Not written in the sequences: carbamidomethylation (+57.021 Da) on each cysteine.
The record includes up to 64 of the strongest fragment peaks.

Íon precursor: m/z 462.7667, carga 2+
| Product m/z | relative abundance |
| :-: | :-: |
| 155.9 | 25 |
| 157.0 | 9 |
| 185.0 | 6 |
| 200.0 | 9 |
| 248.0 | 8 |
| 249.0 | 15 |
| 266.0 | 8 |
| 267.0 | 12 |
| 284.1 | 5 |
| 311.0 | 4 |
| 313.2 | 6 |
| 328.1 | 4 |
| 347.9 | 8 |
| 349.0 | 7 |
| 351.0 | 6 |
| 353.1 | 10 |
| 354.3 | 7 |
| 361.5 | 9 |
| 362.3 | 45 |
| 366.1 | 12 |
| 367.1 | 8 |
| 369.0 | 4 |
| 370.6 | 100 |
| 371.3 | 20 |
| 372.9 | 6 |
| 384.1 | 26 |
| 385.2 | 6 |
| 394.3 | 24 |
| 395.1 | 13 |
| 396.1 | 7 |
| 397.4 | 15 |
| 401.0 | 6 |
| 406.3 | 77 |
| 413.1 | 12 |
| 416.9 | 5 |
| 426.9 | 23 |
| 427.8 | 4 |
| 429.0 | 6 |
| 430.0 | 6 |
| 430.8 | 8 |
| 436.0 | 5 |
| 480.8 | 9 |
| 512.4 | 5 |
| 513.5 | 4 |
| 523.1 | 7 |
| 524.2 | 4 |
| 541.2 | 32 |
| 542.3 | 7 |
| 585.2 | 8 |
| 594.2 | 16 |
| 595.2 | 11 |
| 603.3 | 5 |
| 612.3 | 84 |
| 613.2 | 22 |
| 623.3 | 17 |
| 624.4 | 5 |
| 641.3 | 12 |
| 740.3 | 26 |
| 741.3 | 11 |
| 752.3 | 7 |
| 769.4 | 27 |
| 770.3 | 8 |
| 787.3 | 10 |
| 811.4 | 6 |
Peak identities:
ion	m/z
y1	155.9
y2	284.1
y3	413.1
y4	541.2
y5	612.3
y6	740.3
y6++	370.6
y7	811.4
y7++	406.3
b2	185.0
b3	313.2
b4	384.1
b5	512.4
b6	641.3
b7	769.4
y2-H2O	266.0
y2-NH3	267.0
y4-H2O	523.1
y5-H2O	594.2
b4-H2O	366.1
b6-H2O	623.3
b7-NH3	752.3
b4 M+1	385.2
y4 M+1	542.3
y5 M+1	613.2
y6 M+1	741.3
b7 M+1	770.3
Potential peptides: {"LAKAKEQH": "very strong"}
Modified residues: none | Chemical formula: C40H69N13O12 | Monoisotopic mass: 923.5189 Da | Mass error: -0.0 ppm | Protein match: Glutathione S-transferase 2 (gst2, O59827) | Protein positions: 223-230

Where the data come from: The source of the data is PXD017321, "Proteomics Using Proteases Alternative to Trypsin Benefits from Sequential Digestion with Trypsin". The origin of the sample is Schizosaccharomyces pombe OY26. The sample: strain: oy26; material: whole cell lysate; extract: in-gel digest with GluC. Digestion of the proteins employed Glu-C. The spectra come from LTQ Orbitrap Elite, and fragmentation was by CID. Low-resolution MS/MS; allow 0.5 m/z on fragment masses.